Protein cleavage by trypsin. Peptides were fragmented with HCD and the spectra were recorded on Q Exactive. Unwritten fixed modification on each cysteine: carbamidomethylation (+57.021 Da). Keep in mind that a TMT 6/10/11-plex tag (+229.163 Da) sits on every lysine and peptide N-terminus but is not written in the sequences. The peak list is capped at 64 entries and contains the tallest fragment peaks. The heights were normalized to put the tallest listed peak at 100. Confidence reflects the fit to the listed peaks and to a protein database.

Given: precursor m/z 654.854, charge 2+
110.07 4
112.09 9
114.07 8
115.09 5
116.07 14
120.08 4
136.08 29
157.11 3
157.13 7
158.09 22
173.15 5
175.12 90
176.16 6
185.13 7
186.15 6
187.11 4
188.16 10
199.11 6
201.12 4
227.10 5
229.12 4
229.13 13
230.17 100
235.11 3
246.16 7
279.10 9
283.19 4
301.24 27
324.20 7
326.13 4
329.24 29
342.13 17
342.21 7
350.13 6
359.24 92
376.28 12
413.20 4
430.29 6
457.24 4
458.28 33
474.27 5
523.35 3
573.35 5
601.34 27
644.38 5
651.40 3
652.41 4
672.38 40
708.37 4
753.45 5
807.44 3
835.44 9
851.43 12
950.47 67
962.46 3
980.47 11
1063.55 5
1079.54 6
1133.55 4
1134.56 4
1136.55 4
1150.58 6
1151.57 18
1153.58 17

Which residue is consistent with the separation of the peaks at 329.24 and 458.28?
Peak-to-peak difference 129.04; matches glutamate (E), residue mass 129.04.

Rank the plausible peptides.
* VEE(+14.02)AYDLAR (0.90)

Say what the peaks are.
112.09 = R-NH3 immonium; 136.08 = Y immonium; 157.11 = y1-H2O; 157.13 = internal LA-CO; 158.09 = y1-NH3; 175.12 = y1; 185.13 = internal LA; 201.12 = internal DL-CO; 229.12 = internal DL; 229.13 = y2-NH3; 230.17 = intact tag; 235.11 = internal AY; 246.16 = y2; 279.10 = internal YD; 301.24 = a1; 329.24 = b1; 342.21 = y3-NH3; 350.13 = internal AYD; 359.24 = y3; 430.29 = a2; 457.24 = y4-NH3; 458.28 = b2; 474.27 = y4; 573.35 = a3; 601.34 = b3; 644.38 = a4; 672.38 = b4; 708.37 = y6; 807.44 = a5; 835.44 = b5; 851.43 = y7; 950.47 = b6; 962.46 = y8-H2O; 980.47 = y8; 1063.55 = b7

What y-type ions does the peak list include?
y1, y2, y3, y4, y6, y7 and y8.

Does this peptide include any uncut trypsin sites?
Zero.